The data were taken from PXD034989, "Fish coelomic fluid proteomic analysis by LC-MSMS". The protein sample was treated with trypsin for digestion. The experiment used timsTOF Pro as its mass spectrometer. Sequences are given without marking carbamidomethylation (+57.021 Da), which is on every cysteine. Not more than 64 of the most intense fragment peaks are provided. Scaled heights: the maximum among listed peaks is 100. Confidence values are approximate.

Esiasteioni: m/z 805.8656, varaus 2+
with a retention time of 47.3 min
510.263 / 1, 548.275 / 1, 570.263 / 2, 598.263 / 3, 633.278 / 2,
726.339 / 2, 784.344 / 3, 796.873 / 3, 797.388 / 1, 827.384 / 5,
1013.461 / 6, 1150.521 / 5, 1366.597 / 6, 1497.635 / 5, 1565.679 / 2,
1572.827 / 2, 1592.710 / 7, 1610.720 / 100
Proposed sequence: LMTDHWTSETFSR 99%
Modifications: none
Precursor mass error: -1.8 ppm
Matched intensity: 88%
Bond coverage: 8 of 12
Protein match: Zona pellucida sperm-binding protein 3 (LOC116059683, A0A8C9XIF3)
Location: 196-208
Measured neutral mass: 1609.717 Da
Fragment ions: y4 at 510.26, b5 at 598.26, y10^2 at 633.28, y6 at 726.34, b6 at 784.34, y7 at 827.38, y8 at 1013.46, y9 at 1150.52, y11 at 1366.60, y12 at 1497.64, parent at 1610.72